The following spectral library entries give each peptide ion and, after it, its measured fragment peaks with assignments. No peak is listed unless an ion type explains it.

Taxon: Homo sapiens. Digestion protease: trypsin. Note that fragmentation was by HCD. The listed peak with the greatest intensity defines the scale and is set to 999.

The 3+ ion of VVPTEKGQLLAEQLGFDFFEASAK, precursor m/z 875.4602
101.072;99 Imm-Q
120.081;280 Imm-F
129.102;113 y1-H2O
147.113;98 y1
171.149;695 a2
199.144;309 b2
201.087;118 int(AE)
258.108;93 int(EQ)
305.182;165 y3
329.145;120 int(AEQ)
376.219;188 y4
456.242;75 int(PTEK)
505.261;135 y5
641.328;111 int(PTEKGQ)
652.331;120 y6
799.396;190 y7
914.424;278 y8
1061.492;245 y9
1118.515;999 y10
1213.612;166 y22^2
1231.598;259 y11
1342.638;73 y12-NH3
ID confidence: 0.99

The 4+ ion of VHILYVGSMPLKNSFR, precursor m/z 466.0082
110.072;150 Imm-H
136.076;632 Imm-Y
175.119;151 y1
183.149;412 int(PL-CO)
211.144;143 int(PL)
237.134;484 b2
339.238;46 int(PLK)
350.217;821 b3
409.219;109 y3
431.250;999 y7^2
463.301;416 b4
496.772;192 y8^2
506.235;46 y4-NH3
523.261;520 y4
527.295;102 int(HILY)
559.793;95 y10-H2O^2
568.797;480 y10^2
598.371;209 a5
618.329;78 y11^2
626.365;553 b5
651.356;670 y5
764.441;313 y6
844.461;96 y7-NH3
861.492;953 y7
ID confidence: 0.99

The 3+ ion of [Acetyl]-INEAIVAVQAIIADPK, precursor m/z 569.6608
101.071;148 Imm-Q
128.107;124 a1
147.112;87 y1
244.165;999 y2
270.144;106 b2
359.196;80 y3
399.188;229 b3
430.228;113 y4
470.223;659 b4
543.311;315 y5
583.306;617 b5
656.391;247 y6
682.373;448 b6
727.432;390 y7
753.413;249 b7
838.462;136 y8-NH3
855.492;355 y8
ID confidence: 0.99